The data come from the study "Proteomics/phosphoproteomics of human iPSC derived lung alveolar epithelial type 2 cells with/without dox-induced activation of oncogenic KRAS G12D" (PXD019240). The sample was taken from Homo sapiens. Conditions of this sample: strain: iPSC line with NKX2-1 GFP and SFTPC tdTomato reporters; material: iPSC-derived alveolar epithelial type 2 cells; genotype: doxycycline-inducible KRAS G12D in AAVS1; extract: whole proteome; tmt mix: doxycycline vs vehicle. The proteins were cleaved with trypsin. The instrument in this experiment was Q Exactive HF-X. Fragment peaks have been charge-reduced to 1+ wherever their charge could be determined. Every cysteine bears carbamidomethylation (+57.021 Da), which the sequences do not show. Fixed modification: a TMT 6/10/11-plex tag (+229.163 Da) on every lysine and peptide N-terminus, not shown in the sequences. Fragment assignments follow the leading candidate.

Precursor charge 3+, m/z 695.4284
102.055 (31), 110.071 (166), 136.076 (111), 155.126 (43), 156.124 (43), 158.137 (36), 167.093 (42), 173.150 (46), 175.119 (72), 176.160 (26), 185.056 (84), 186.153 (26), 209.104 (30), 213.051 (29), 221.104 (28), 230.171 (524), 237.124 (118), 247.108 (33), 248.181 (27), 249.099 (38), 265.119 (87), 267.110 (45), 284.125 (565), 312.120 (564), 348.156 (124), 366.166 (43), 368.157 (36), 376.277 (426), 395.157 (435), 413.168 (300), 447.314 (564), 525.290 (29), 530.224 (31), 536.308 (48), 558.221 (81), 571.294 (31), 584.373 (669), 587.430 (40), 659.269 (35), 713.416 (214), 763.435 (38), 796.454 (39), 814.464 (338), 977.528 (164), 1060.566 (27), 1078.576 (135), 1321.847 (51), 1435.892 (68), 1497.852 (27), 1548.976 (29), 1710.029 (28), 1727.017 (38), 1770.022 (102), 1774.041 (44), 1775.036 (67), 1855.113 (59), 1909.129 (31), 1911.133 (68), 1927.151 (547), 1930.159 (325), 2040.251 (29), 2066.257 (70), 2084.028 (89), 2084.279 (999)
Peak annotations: 376.277: y1, 536.308: y2, 763.435: y4, 1497.852: y8, 587.430: b1, 1321.847: b5, 1435.892: b6, 1548.976: b7, 2084.279: p, 102.055: E immonium, 230.171: cleaved tag
Candidate: KTKFENLCK (probable, 90%)
Share of listed intensity explained: 24%; Bond coverage: 5 of 8; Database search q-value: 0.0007; Observed mass: 2083.263 Da